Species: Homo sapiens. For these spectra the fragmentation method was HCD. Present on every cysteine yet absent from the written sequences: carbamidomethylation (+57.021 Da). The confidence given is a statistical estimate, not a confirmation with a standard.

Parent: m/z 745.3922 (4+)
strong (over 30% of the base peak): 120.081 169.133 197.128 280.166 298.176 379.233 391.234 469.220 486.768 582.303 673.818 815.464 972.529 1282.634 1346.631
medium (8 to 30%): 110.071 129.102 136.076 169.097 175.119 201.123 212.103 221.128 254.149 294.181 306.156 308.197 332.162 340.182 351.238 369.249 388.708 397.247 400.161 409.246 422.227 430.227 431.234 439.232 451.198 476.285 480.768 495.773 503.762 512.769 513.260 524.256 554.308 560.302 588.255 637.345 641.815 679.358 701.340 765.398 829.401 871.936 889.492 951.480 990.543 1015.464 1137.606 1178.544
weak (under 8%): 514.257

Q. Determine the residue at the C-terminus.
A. Arginine (R).

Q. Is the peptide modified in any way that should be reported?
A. Yes, the peptide is modified: oxidation on M23.

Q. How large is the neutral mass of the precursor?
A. 2977.540 Da, obtained as 4 × (m/z − 1.00728).

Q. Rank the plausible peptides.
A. PAHYIPPLTFVPVTVPAYWQIHM[+15.9949]ER - very high

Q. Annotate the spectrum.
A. 110.071 is imm. H, 120.081 is imm. F, 136.076 is imm. Y, 169.097 is b_2, 169.133 is internal-VP-CO, 175.119 is y_1, 197.128 is internal-VP, 201.123 is internal-VT, 280.166 is internal-PVT-H2O, 298.176 is internal-PVT, 306.156 is b_3, 308.197 is internal-IPP, 332.162 is internal-PAY, 340.182 is b_6²⁺, 388.708 is b_7²⁺, 397.247 is internal-VPVT, 409.246 is internal-PPLT, 451.198 is y_3, 469.220 is b_4, 486.768 is b_9-H2O²⁺, 495.773 is b_9²⁺, 524.256 is y_4-CH4SO, 554.308 is a_5, 560.302 is b_10-H2O²⁺, 582.303 is b_5, 588.255 is y_4, 637.345 is y_5-CH4SO, 673.818 is y_10²⁺, 679.358 is b_6, 701.340 is y_5, 765.398 is y_6-CH4SO, 829.401 is y_6, 871.936 is y_14²⁺, 889.492 is b_8, 951.480 is y_7-CH4SO, 972.529 is b_9-H2O, 990.543 is b_9, 1137.606 is b_10, 1178.544 is y_8, 1282.634 is y_10-CH4SO, 1346.631 is y_10

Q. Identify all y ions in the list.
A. y1, y3, y4, y5, y6, y8, y10 and y14.

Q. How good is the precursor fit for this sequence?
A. The deviation from the calculated m/z of 745.3901 is +2.8 ppm.

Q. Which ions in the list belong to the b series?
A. b2, b3, b4, b5, b6, b7, b8, b9 and b10.